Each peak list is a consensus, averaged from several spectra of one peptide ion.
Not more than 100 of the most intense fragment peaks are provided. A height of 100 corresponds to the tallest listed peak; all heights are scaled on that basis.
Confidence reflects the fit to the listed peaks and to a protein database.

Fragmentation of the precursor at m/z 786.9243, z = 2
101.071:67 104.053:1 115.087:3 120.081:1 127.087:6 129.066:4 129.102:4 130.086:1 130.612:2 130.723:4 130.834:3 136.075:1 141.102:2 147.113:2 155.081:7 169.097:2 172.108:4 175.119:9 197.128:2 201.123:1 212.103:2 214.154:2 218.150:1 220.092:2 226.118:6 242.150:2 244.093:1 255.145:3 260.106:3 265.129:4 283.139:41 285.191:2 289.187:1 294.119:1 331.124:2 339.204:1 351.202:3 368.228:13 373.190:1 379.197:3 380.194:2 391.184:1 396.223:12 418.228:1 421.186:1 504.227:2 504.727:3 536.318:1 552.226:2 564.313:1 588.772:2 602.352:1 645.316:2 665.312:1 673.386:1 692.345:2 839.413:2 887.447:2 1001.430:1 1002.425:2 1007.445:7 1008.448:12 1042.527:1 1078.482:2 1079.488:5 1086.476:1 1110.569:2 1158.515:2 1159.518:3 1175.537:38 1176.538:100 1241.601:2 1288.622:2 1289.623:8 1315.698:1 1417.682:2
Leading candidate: KEGMNNIIAAIEAAK (probable)
Elemental formula: C67H117N19O22S
Backbone bonds with an ion: 8 of 14
Protein match: DNA-binding transcriptional activator EvgA (evgA, P0ACZ4)
Location: 103-117
Peak assignments: 104.053 immonium M | 129.102 y1-H2O | 130.086 y1-NH3 | 147.113 y1 | 201.123 y2-NH3 | 218.150 y2 | 289.187 y3 | 418.228 y4 | 602.352 y6 | 673.386 y7 | 1042.527 b10 | 1315.698 y13

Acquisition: Sample from Escherichia coli. Fragmentation used: HCD.